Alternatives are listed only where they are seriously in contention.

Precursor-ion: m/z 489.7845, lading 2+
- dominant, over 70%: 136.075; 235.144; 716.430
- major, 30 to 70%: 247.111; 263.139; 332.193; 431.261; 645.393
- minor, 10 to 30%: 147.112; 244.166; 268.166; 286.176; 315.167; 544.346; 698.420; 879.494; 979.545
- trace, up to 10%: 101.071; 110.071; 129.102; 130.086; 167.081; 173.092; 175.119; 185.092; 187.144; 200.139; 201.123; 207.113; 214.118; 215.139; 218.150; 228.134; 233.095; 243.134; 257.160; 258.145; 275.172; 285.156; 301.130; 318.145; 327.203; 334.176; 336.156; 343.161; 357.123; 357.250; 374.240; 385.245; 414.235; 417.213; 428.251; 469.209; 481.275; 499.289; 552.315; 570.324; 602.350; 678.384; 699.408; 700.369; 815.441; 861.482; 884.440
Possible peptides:
* VYATIVNAK	0.99
Modified residues: none; Chemical formula: C45H75N11O13; Monoisotopic mass: 977.5546 Da; Precursor mass error: -0.1 ppm; Matched intensity: 77%; Order not fixed by the main ion series: none
Ion assignments: 129.102 [y1-H2O], 130.086 [y1-NH3], 136.075 [imm. Y], 147.112 [y1], 173.092 [internal AT], 187.144 [internal TI-CO], 200.139 [y2-H2O], 201.123 [y2-NH3], 214.118 [internal VN], 215.139 [internal TI], 218.150 [y2], 235.144 [a2], 263.139 [b2], 268.166 [internal ATI-H2O], 285.156 [internal VNA], 286.176 [internal ATI], 315.167 [y3-NH3], 318.145 [internal YAT-H2O], 327.203 [internal IVN], 332.193 [y3], 334.176 [b3], 336.156 [internal YAT], 385.245 [internal ATIV], 414.235 [y4-NH3], 417.213 [b4-H2O], 428.251 [internal TIVN], 431.261 [y4], 481.275 [parent-NH3 2+], 544.346 [y5], 645.393 [y6], 698.420 [y7-H2O], 699.408 [y7-NH3], 716.430 [y7], 861.482 [y8-H2O], 879.494 [y8]

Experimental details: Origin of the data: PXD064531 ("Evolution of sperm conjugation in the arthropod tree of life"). Conditions of this sample: organism: Cuerna striata; material: spermatostyles (pooled from several males); extract: SDS-PAGE gel slice, in-gel tryptic digest; fraction: gel slice 2. The proteins underwent trypsin digestion. The instrument in this experiment was Orbitrap Fusion Lumos.